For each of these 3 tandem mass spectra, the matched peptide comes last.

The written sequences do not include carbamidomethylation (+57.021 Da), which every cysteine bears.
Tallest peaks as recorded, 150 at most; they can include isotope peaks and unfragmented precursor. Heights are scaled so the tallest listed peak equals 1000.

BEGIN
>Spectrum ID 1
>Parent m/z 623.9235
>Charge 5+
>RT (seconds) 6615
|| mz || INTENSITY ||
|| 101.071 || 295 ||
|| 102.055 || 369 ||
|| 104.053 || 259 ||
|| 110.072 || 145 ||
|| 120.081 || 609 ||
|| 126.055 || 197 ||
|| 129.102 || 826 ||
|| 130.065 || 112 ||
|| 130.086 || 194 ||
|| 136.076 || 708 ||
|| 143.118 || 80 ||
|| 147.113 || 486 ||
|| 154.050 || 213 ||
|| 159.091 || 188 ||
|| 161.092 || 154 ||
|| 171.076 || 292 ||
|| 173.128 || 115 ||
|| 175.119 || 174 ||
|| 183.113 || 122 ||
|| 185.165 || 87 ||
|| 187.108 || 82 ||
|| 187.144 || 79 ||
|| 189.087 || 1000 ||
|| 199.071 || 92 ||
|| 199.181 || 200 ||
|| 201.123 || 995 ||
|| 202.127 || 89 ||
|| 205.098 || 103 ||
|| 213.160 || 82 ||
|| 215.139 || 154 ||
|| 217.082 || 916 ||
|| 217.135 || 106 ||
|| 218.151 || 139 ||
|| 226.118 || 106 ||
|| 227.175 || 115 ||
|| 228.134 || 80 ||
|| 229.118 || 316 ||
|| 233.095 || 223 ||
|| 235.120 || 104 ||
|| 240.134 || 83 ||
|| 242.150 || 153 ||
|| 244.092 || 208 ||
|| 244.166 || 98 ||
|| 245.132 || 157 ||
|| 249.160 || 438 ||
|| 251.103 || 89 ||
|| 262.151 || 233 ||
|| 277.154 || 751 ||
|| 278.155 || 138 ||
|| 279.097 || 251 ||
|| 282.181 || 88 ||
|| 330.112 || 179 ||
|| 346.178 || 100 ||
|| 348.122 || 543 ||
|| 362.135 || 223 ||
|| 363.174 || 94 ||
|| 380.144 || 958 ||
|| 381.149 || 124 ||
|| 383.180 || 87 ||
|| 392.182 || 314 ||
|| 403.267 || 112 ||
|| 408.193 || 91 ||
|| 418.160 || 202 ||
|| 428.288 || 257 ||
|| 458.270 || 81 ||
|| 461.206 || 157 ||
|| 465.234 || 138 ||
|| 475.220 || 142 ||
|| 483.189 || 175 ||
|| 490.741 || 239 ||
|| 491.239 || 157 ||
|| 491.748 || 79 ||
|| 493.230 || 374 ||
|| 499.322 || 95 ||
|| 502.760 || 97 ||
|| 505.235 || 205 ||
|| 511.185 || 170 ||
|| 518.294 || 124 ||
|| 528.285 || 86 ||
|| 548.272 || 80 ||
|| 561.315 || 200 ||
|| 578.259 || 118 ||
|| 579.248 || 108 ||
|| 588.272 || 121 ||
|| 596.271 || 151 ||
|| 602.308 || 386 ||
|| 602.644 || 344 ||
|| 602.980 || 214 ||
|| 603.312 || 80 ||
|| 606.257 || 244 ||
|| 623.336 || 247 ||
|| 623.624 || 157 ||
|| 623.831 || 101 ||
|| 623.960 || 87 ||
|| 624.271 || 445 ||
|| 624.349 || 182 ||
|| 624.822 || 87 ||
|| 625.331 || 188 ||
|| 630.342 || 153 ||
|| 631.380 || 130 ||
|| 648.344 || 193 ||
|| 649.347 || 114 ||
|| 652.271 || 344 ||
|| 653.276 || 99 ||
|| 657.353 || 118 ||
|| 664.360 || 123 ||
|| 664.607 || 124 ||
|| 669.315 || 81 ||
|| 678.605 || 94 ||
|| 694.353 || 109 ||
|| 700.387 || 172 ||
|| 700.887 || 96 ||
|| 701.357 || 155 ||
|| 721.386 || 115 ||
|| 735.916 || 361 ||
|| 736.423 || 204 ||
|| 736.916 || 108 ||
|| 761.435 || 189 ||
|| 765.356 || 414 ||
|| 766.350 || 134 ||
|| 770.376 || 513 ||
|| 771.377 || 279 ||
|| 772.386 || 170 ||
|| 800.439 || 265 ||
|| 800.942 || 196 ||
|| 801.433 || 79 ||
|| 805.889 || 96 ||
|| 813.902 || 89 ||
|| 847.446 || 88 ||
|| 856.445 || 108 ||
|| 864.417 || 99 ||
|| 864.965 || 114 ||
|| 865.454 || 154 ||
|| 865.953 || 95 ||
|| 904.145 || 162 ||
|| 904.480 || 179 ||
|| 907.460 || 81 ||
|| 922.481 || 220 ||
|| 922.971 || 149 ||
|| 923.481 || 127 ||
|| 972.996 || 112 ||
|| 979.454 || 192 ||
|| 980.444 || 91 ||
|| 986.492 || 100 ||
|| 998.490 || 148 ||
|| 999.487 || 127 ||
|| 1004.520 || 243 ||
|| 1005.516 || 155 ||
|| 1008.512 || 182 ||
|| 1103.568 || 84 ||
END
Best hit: SETSGPQIKELTDEEAERLQLEIDQKK at M+1 - 0.90
Modified residues: none
Taxon: Homo sapiens
Interpreted peaks:
imm Q	101.071
imm E	102.055
y1-H2O	129.102
y1-NH3	130.086
y1	147.113
a2	189.087
b2-H2O	199.071
b2	217.082
y3	403.267
y4	518.294
y5	631.380
y12++	735.916
y12++ 13C	736.423
y13++	800.439
y13++ 13C	800.942
y14-NH3++	856.445
y14++	864.965
y23+++	904.145
y23+++ 13C	904.480
y15++	922.481
y16++	972.996

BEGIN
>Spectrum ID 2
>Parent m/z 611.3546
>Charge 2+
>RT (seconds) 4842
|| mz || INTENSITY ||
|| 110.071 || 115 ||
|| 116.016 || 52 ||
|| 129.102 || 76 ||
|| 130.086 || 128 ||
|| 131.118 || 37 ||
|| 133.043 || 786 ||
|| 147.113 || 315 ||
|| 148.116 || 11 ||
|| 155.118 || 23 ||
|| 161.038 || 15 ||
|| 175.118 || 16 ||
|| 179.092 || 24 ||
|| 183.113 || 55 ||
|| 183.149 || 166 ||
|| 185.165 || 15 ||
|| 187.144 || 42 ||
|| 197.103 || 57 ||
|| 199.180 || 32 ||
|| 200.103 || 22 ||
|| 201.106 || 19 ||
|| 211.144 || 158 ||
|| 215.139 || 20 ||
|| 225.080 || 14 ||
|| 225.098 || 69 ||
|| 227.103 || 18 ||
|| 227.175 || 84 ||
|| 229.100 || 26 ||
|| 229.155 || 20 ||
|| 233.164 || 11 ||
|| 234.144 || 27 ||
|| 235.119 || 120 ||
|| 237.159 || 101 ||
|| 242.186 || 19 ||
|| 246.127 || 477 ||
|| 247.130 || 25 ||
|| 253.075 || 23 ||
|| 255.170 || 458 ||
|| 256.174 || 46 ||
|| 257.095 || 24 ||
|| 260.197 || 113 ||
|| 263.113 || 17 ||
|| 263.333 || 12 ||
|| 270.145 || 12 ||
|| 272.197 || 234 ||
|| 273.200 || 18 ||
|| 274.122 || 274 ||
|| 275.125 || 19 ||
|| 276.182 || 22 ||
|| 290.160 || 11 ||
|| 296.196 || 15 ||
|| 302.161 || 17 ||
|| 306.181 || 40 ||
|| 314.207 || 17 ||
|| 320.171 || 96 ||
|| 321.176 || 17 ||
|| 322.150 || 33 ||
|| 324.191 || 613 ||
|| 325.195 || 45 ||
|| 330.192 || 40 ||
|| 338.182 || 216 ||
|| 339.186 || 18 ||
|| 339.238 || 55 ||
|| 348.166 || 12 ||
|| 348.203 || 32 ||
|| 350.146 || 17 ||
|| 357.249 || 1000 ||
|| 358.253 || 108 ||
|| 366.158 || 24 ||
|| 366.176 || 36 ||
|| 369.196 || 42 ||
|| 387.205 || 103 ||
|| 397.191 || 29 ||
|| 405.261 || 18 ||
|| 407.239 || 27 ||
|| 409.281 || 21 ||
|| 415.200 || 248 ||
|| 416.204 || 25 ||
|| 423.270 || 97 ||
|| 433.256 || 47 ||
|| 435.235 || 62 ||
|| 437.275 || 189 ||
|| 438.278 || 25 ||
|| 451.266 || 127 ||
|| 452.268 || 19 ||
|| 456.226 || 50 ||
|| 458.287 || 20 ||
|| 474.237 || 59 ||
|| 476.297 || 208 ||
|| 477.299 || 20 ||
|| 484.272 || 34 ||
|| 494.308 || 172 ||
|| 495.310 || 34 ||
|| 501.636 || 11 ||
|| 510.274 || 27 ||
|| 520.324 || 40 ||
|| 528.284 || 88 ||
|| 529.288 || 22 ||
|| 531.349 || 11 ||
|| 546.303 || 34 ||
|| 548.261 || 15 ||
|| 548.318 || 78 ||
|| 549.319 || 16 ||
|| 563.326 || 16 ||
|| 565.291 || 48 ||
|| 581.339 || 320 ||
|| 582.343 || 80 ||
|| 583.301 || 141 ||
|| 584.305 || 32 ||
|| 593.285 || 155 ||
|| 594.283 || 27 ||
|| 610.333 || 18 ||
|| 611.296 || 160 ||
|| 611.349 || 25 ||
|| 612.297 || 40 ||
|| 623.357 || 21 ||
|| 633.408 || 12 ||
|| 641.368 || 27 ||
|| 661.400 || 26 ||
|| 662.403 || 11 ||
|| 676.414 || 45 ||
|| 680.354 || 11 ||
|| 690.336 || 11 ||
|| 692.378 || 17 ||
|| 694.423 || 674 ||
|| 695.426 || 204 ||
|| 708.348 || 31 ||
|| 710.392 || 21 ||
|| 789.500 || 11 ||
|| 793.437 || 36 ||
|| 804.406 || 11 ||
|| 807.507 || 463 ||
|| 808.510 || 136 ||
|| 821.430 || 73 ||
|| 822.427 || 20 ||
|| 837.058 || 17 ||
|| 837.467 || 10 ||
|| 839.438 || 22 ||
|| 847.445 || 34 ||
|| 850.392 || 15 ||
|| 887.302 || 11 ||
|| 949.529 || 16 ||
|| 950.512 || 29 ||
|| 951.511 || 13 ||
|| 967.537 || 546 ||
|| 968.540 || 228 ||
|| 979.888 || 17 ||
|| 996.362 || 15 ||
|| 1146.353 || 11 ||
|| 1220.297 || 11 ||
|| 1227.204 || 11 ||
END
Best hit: [+42.0106]-VICILSHPIK - 0.99
Modified residues: acetylation on the N-terminus
Taxon: Homo sapiens
Interpreted peaks:
imm H	110.071
y1-H2O	129.102
y1-NH3	130.086
imm C(cam)	133.043
y1	147.113
y1 13C	148.116
PI-CO internal	183.149
SH-CO internal	197.103
PI internal	211.144
SH internal	225.098
a2	227.175
HP internal	235.119
b2-H2O	237.159
y2-H2O	242.186
IC-CO internal	246.127
IC-CO internal 13C	247.130
b2	255.170
b2 13C	256.174
y2	260.197
IC internal	274.122
IC internal 13C	275.125
ILS-H2O internal	296.196
ILS internal	314.207
LSH-H2O internal	320.171
LSH-H2O internal 13C	321.176
SHP internal	322.150
LSH internal	338.182
LSH internal 13C	339.186
y3-H2O	339.238
HPI internal	348.203
y3	357.249
y3 13C	358.253
a3	387.205
b3-H2O	397.191
b3	415.200
b3 13C	416.204
LSHP internal	435.235
ILSH internal	451.266
ILSH internal 13C	452.268
CILS internal	474.237
y4-H2O	476.297
y4-H2O 13C	477.299
y8++	484.272
y4	494.308
y4 13C	495.310
b4-H2O	510.274
b4	528.284
b4 13C	529.288
y5-H2O	563.326
y5	581.339
y5 13C	582.343
b5-H2O	623.357
b5	641.368
y6-H2O	676.414
y6	694.423
y6 13C	695.426
b6-H2O	710.392
y7-H2O	789.500
y7	807.507
y7 13C	808.510
b7-H2O	847.445
y8-H2O	949.529
y8-NH3	950.512
y8-NH3 13C	951.511
y8	967.537
y8 13C	968.540

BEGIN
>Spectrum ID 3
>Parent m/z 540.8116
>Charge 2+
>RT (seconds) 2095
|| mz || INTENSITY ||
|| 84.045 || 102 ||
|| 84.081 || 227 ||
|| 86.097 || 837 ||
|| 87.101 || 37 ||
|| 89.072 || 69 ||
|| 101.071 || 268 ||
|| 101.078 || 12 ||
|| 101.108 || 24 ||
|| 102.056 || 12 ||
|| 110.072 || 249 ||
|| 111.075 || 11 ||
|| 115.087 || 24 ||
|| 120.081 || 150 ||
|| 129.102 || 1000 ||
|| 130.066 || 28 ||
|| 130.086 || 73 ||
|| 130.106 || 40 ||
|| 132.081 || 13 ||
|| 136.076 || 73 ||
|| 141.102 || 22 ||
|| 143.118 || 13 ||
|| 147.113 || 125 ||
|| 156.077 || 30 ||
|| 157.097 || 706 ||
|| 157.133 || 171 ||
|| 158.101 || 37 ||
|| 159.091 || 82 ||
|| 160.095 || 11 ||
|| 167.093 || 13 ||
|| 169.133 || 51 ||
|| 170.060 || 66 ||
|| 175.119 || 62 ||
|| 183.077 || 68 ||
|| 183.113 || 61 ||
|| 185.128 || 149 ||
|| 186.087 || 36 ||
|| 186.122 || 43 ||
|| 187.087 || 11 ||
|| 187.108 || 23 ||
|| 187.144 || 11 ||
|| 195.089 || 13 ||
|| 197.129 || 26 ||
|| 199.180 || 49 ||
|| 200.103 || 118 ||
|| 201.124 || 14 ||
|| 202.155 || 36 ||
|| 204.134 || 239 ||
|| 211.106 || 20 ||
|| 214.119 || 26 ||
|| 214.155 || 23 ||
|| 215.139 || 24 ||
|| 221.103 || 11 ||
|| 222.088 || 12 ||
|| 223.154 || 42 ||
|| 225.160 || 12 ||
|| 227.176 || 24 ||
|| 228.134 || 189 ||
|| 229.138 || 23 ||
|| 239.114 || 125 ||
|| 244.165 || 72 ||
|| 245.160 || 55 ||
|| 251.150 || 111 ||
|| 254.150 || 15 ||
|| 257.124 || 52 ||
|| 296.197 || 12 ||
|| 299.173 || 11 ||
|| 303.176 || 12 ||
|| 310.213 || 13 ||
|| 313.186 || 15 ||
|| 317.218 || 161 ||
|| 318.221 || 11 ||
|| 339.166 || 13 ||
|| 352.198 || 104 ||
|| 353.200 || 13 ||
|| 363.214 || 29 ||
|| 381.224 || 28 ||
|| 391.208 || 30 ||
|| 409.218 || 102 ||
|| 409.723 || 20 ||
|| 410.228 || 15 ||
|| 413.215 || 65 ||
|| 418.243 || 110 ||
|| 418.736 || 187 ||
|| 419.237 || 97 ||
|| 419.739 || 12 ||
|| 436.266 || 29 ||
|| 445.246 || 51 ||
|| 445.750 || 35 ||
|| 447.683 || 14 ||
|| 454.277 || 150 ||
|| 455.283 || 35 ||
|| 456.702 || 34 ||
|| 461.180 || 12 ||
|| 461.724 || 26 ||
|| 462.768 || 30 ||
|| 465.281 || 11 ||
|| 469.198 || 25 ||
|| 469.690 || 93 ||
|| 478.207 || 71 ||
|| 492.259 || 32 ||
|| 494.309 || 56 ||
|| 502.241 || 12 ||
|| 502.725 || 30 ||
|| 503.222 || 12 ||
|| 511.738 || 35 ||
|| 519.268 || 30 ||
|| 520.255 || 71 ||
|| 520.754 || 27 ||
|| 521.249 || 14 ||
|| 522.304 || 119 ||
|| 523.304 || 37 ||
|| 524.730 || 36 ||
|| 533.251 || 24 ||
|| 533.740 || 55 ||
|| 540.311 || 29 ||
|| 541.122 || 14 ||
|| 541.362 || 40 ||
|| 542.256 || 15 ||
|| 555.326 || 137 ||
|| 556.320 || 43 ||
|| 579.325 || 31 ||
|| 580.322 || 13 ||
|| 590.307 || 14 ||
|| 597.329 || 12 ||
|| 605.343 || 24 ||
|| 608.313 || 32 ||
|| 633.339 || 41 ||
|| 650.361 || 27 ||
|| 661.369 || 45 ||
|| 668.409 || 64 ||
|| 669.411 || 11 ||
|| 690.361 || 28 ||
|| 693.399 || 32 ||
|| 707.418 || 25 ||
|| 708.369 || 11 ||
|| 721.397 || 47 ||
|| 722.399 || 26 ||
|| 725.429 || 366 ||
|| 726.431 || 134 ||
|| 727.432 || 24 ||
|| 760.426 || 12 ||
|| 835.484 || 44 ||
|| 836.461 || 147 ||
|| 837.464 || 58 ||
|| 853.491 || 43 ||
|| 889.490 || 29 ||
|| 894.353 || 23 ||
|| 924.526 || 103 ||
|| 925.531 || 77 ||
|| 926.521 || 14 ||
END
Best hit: [+43.0058]-LAQGLTHLGK - 0.99
Modified residues: carbamylation on the N-terminus
Taxon: Homo sapiens
Interpreted peaks:
imm Q-NH3	84.045
imm K-NH3	84.081
imm L/I	86.097
imm L/I 13C	87.101
imm Q	101.071
imm K	101.108
imm H	110.072
imm H 13C	111.075
a1	129.102
y1-NH3	130.086
a1 13C	130.106
y1	147.113
b1	157.097
b1 13C	158.101
QG internal	186.087
y2-H2O	186.122
y2-NH3	187.108
LT-CO internal	187.144
LT-H2O internal	197.129
AQ internal	200.103
y2	204.134
LT internal	215.139
TH-H2O internal	221.103
HL-CO internal	223.154
b2	228.134
b2 13C	229.138
TH internal	239.114
HL internal	251.150
AQG internal	257.124
QGL internal	299.173
y3	317.218
y3 13C	318.221
b3-NH3	339.166
LTH internal	352.198
LTH internal 13C	353.200
GLTH internal	409.218
b4	413.215
y8-H2O++	418.243
y8-NH3++	418.736
y8-NH3++ 13C	419.237
y8-NH3++ 13C2	419.739
y4-H2O	436.266
y4	454.277
y4 13C	455.283
y9++	462.768
LTHL internal	465.281
y5	555.326
y6	668.409
y6 13C	669.411
y7-H2O	707.418
y7	725.429
y7 13C	726.431
y7 13C2	727.432
y8-H2O	835.484
y8-NH3	836.461
y8-NH3 13C	837.464
y8	853.491
y9	924.526
y9 13C	925.531

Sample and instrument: The sample was prepared from Homo sapiens. Protein digestion was performed with trypsin. Fragment ions were generated by HCD.